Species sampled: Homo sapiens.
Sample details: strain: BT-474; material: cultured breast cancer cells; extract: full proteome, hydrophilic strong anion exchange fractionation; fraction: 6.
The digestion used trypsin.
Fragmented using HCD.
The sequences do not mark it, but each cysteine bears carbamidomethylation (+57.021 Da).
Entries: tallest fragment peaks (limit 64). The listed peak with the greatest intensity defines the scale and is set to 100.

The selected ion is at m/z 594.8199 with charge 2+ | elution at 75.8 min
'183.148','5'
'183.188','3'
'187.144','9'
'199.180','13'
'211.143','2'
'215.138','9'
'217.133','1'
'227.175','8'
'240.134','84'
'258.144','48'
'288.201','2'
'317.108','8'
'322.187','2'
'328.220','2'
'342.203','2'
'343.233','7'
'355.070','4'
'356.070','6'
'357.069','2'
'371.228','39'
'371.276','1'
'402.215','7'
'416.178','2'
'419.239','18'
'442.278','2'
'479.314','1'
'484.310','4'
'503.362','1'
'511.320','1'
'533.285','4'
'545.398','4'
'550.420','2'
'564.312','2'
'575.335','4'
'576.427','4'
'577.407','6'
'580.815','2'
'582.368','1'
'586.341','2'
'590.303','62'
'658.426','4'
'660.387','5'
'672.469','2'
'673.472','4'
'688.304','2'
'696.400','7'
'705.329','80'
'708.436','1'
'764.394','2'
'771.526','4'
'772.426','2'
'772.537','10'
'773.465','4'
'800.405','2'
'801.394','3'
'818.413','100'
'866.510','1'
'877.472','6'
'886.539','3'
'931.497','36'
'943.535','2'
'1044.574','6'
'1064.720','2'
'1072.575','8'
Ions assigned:
| m/z | ion |
|---|---|
| 322.187 | y2 |
| 419.239 | y3 |
| 533.285 | y4 |
| 590.303 | y5 |
| 705.329 | y6 |
| 818.413 | y7 |
| 931.497 | y8 |
| 1044.574 | y9 |
| 258.144 | b2 |
| 371.228 | b3 |
| 484.310 | b4 |
| 402.215 | y3-NH3 |
| 688.304 | y6-NH3 |
| 800.405 | y7-H2O |
| 801.394 | y7-NH3 |
| 240.134 | b2-H2O |
| 343.233 | a3 |
| 199.180 | LL-CO internal |
| 227.175 | LL internal |
| 342.203 | LLD internal |
Best match: [Carbamyl]-TLLLDGNPFR
Confidence: 0.99
Other candidates: none close
PTMs: carbamylation on the N-terminus
Calculated mass: 1187.6299 Da
Share of listed intensity explained: 77%
Observed mass: 1187.625 Da